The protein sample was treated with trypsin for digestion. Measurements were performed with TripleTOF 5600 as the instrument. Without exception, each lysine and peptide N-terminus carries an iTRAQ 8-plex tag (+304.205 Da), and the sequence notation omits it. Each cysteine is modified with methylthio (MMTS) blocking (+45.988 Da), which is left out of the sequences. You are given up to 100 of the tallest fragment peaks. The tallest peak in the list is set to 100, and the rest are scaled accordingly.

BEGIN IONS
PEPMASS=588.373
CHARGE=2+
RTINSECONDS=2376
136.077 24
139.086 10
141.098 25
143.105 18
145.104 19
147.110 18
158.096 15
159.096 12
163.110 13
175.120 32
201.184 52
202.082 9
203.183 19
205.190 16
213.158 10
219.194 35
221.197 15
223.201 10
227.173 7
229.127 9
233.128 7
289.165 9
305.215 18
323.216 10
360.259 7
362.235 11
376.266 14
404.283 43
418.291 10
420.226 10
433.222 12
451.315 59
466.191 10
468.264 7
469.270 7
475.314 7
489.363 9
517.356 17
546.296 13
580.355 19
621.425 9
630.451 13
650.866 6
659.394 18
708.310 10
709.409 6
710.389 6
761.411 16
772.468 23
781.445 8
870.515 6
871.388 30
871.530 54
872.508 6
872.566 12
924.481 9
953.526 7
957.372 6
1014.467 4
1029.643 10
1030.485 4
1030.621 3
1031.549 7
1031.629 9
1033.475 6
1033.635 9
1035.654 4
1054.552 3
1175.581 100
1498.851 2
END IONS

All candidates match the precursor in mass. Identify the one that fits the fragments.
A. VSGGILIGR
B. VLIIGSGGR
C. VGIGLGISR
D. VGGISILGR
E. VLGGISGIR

Option: B; peptide: VLIIGSGGR.

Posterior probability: 99%
Fragment assignments:
- b1, 404.283
- y1, 175.120
- y8, 772.468
- y7, 659.394
- tag ion, 305.215
- b2, 517.356
- y1-NH3, 158.096
- y6, 546.296
- b3, 630.451
- y5, 433.222
- a2, 489.363
- y3, 289.165